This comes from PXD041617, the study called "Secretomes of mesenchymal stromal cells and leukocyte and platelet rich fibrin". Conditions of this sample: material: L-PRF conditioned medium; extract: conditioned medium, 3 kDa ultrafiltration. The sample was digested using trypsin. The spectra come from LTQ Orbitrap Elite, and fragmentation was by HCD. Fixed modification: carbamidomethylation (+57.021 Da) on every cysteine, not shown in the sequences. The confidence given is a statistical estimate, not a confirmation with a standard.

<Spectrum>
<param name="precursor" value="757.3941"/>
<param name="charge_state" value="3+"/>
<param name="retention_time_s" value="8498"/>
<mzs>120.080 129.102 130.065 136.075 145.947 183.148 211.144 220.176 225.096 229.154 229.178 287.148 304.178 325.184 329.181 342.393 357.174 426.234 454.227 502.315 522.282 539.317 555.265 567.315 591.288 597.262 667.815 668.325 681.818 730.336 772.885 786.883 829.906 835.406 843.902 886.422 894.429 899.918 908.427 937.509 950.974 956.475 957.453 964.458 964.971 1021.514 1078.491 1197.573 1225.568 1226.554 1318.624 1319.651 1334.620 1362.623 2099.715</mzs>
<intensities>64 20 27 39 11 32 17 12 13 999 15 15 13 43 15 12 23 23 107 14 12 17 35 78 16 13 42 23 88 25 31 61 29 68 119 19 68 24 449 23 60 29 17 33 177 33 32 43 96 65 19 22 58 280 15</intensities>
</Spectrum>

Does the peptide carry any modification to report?
No modification to report.

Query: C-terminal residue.
That is leucine or isoleucine (L/I).

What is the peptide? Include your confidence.
- FRVVSMDENFHPLNELIPL	99%

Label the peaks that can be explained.
imm F at 120.080; y2-18 at 211.144; y2 at 229.154; b2-17 at 287.148; b2 at 304.178; internal PLN at 325.184; internal LNE at 357.174; internal PLNE at 454.227; b4 at 502.315; internal PLNEL at 567.315; b11(2+) at 681.818; b12(2+) at 730.336; b13(2+) at 786.883; b7 at 835.406; b14(2+) at 843.902; b15-17(2+) at 899.918; b15(2+) at 908.427; b16-17(2+) at 956.475; b8 at 964.458; b16(2+) at 964.971; b17(2+) at 1021.514; b9 at 1078.491; a10 at 1197.573; b10 at 1225.568; a11 at 1334.620; b11 at 1362.623

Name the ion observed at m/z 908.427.
Ion b15(2+) is the peak at m/z 908.427: the first 15 residues (FRVVSMDENFHPLNE), charge 2+.

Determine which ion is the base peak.
The peak at m/z 229.154 comes from y2, that is, the last 2 residues (PL), charge 1+.